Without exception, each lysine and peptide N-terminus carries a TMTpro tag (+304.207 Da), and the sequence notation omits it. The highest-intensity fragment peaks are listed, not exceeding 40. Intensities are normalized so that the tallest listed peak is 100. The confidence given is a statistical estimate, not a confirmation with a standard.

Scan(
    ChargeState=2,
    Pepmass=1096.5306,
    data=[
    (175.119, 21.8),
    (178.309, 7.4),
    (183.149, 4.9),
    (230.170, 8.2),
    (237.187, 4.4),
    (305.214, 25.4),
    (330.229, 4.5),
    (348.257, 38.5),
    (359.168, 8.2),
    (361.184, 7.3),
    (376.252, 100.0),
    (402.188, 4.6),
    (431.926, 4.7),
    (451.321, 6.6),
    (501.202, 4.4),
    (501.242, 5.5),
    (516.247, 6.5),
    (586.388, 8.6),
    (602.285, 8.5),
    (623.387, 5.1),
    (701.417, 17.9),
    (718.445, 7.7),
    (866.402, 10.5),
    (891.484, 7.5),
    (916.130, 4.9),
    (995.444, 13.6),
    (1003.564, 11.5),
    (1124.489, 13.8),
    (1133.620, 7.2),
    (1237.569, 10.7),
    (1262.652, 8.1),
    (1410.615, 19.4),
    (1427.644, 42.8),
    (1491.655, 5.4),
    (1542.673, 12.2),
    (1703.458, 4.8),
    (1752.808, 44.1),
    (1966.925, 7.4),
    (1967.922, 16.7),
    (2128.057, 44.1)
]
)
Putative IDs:
1. APIDW[Trp->Kynurenin]IEEYTTGM[Oxidation]ADR (0.90)
Modifications: oxidation to kynurenine on W5 and oxidation on M13 | Monoisotopic mass: 2191.0428 Da | Bond coverage: 8 of 15 | From protein: Alpha-1,3/1,6-mannosyltransferase ALG2 (Alg2, Q9DBE8) | Taxon: Mus musculus | Measured neutral mass: 2191.047 Da | Order not fixed by the main ion series: P2-I3, I6-E7, Y9-M13, A14-D15
Assigned peaks: 175.119 = y1; 305.214 = intact tag; 348.257 = a1; 361.184 = y3; 376.252 = b1; 501.242 = y5-CH4SO; 516.247 = internal PIDW[Trp->Kynurenin]; 586.388 = b3; 701.417 = b4; 866.402 = y8-CH4SO; 891.484 = b5; 995.444 = y9-CH4SO; 1124.489 = y10-CH4SO; 1133.620 = b7; 1237.569 = y11-CH4SO; 1262.652 = b8; 1427.644 = y12-CH4SO; 1491.655 = y12; 1542.673 = y13-CH4SO; 1752.808 = y15-CH4SO

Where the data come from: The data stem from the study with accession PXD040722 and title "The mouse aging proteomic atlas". The sample originates from Mus musculus. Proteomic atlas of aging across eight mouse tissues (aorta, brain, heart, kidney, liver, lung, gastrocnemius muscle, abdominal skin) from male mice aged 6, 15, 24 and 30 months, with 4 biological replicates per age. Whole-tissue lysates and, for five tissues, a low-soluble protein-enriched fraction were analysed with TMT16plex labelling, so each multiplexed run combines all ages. Tissue pulverised in liquid nitrogen; whole-tissue lysate in Laemmli buffer or low-soluble fraction after SDS/water washes; S-Trap trypsin digestion, TMT16plex labelling, high-pH RP fractionation; nano-LC C18 on Orbitrap Fusion Lumos, positive DDA. The sample: strain: C57BL/6J; genotype: wild type; mixed in run: ages 6, 15, 24 and 30 months. The proteins were cleaved with trypsin. Acquisition was done on Orbitrap Fusion Lumos.